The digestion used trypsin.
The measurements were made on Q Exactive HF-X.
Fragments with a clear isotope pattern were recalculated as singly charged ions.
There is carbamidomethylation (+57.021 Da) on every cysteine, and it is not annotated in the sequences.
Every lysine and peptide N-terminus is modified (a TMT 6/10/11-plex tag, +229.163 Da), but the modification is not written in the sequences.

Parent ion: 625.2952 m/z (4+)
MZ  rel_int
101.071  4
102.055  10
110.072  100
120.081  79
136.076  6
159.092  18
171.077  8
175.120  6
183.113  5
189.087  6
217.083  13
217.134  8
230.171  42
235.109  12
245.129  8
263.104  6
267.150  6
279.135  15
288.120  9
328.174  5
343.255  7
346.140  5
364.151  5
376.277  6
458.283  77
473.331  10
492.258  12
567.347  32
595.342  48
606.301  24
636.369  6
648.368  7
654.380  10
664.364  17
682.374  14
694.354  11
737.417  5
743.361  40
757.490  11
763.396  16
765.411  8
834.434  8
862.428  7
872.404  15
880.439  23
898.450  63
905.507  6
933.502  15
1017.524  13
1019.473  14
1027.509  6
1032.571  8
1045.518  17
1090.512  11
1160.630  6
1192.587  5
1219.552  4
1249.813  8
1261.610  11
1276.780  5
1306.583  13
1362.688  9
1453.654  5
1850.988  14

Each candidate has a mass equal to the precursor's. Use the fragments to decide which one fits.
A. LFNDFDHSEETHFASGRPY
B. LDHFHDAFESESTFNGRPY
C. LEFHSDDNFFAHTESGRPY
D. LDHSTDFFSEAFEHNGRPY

D (LDHSTDFFSEAFEHNGRPY).

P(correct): 99%
Annotated peaks: 102.06 is immonium E, 110.07 is immonium H, 120.08 is immonium F, 136.08 is immonium Y, 171.08 is int(ST-18), 189.09 is int(ST), 217.08 is int(TD), 230.17 is whole tag, 235.11 is int(FS), 263.10 is int(DF), 279.14 is y(2), 288.12 is int(SEA), 328.17 is int(NGR), 343.26 is b(1), 346.14 is int(TDF-18), 364.15 is int(TDF), 458.28 is b(2), 492.26 is y(4), 567.35 is a(3), 595.34 is b(3), 606.30 is y(5), 654.38 is a(4), 664.36 is b(4)-18, 682.37 is b(4), 743.36 is y(6), 765.41 is b(5)-18, 872.40 is y(7), 880.44 is b(6)-18, 898.45 is b(6), 1017.52 is a(7), 1019.47 is y(8), 1027.51 is b(7)-18, 1045.52 is b(7), 1090.51 is y(9), 1192.59 is b(8), 1219.55 is y(10), 1261.61 is b(9)-18, 1306.58 is y(11), 1453.65 is y(12)